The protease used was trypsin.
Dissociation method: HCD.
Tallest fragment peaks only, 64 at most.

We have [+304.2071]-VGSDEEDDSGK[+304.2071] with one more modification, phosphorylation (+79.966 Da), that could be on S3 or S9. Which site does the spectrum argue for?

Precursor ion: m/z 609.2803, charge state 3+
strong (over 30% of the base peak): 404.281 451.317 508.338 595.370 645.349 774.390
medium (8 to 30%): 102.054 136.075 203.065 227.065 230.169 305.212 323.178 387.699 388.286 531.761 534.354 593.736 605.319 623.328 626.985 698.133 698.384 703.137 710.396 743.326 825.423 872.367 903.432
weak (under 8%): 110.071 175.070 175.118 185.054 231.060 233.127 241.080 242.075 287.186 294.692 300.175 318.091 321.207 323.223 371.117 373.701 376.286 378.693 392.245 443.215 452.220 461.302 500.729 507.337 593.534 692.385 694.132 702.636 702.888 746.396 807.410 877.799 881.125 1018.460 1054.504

The signal assigned to y3 at 595.370, y4 at 710.396 and b5 at 872.367 is compatible with S3 and not with S9. [+304.2071]-VGS[+79.9663]DEEDDSGK[+304.2071], modified at S3.

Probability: 99%
Interpreted peaks:
ion	m/z
y1 +K[+304.2071]	451.317
y2 +G	508.338
y3 +S	595.370
y4 +D	710.396
y5 +D	825.423
b1 +[+304.2071]-V	404.281
b2 +G	461.302
b4 +S[+79.9663]D	743.326
b5 +E	872.367
y4-H2O	692.385
y5-H2O	807.410
b4-H3PO4	645.349
b5-H3PO4	774.390
b6-H3PO4	903.432
b7-H3PO4	1018.460
a1	376.286
int DS-CO	175.070
int DS-H2O	185.054
int DS	203.065
int DD	231.060
int DDS	318.091
immonium E	102.054
tag ion	305.212